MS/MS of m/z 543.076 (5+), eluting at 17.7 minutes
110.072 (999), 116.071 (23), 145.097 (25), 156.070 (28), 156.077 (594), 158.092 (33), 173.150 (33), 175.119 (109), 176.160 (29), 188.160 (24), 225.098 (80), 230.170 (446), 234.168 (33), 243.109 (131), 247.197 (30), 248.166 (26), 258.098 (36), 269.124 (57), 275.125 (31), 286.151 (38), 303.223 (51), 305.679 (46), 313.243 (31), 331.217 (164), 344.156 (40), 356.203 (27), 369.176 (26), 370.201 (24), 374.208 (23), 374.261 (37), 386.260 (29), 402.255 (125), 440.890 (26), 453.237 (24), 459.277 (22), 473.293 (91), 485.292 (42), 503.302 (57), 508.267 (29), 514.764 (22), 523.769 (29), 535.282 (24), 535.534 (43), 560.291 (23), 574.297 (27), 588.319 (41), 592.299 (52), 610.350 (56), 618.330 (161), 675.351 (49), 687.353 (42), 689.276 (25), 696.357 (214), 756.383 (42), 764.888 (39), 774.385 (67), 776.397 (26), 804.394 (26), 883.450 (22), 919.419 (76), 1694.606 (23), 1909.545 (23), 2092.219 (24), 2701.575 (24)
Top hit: [TMT6plex]-TATDGEDK[TMT6plex]DHHK[TMT6plex]DETTSH
How sure: 99%
Mods: a TMT 6/10/11-plex tag on the N-terminus, a TMT 6/10/11-plex tag on K8 and a TMT 6/10/11-plex tag on K12
Monoisotopic mass: 2710.3403 Da
Intensity explained: 78%
Cleavages seen: 15 of 17
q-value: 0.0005
Annotation:
110.072 999 Imm-H
116.071 23 n/a
145.097 25 n/a
156.070 28 n/a
156.077 594 y1+
158.092 33 n/a
173.150 33 n/a
175.119 109 n/a
176.160 29 n/a
188.160 24 n/a
225.098 80 y2-H2O+
230.170 446 whole tag
234.168 33 n/a
243.109 131 y2+
247.197 30 n/a
248.166 26 n/a
258.098 36 n/a
269.124 57 n/a
275.125 31 internal HH
286.151 38 n/a
303.223 51 a1+
305.679 46 n/a
313.243 31 n/a
331.217 164 b1+
344.156 40 y3+
356.203 27 n/a
369.176 26 n/a
370.201 24 n/a
374.208 23 n/a
374.261 37 a2+
386.260 29 n/a
402.255 125 b2+
440.890 26 y9+++
453.237 24 n/a
459.277 22 n/a
473.293 91 internal DK[TMT6plex]
485.292 42 b3-H2O+
503.302 57 b3+
508.267 29 n/a
514.764 22 y7-H2O++
523.769 29 y7++
535.282 24 n/a
535.534 43 n/a
560.291 23 n/a
574.297 27 n/a
588.319 41 internal DK[TMT6plex]D
592.299 52 y8++
610.350 56 internal K[TMT6plex]DH
618.330 161 b4+
675.351 49 b5+
687.353 42 b9-H2O++
689.276 25 y6+
696.357 214 b9++
756.383 42 b14+++
764.888 39 b10++
774.385 67 n/a
776.397 26 a6+
804.394 26 b6+
883.450 22 n/a
919.419 76 b7+
1694.606 23 n/a
1909.545 23 n/a
2092.219 24 n/a
2701.575 24 n/a

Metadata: The material is from Lathyrus oleraceus subsp. oleraceus. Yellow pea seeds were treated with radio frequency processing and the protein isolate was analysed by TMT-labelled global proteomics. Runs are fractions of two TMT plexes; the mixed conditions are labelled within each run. Sample details: material: seed protein isolate. Digestion protease: trypsin. The mass spectrometer used was Q Exactive, with HCD as the fragmentation method.